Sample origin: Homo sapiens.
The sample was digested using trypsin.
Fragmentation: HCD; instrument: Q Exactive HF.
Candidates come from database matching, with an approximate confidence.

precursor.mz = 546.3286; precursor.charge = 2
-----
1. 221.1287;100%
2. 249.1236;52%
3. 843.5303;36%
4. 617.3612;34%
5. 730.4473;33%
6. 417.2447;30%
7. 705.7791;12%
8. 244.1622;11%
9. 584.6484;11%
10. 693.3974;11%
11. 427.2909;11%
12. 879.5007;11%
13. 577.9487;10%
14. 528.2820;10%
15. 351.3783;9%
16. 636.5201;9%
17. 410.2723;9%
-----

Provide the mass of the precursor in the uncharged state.
That works out to 1090.643 Da: (m/z − 1.00728) × 2.

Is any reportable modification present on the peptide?
Yes. Modification list: lactylation on K5.

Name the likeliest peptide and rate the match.
TFLLK[Lactyl]AQAK (strong, 90%)

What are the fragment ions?
221.1287 is a2 | 249.1236 is b2 | 417.2447 is y4 | 427.2909 is internal LLK[Lactyl] | 617.3612 is y5 | 730.4473 is y6 | 843.5303 is y7